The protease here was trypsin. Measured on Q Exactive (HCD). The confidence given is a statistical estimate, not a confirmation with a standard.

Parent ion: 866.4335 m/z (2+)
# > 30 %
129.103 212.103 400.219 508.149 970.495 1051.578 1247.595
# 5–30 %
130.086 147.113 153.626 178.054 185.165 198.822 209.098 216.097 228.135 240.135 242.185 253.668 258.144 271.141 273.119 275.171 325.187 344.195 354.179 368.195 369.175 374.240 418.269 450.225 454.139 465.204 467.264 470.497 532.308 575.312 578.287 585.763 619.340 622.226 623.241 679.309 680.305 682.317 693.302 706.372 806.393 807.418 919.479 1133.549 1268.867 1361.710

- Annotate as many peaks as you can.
  129.103  a2
130.086  y1-NH3
147.113  y1
258.144  y2-NH3
271.141  b3
273.119  int(GNT)
275.171  y2
354.179  b4-H2O
374.240  y3
467.264  b5-H2O
532.308  y5
619.340  y6
706.372  y7
807.418  y8
1133.549  y10
1247.595  y11

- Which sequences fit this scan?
  1) VGNTLNYYTSSGTVQK (very strong, 99%)

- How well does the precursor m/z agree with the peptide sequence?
  Against the calculated m/z of 866.4310, the error is +2.8 ppm.

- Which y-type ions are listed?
  y1, y2, y3, y5, y6, y7, y8, y10 and y11.

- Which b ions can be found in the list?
  b3.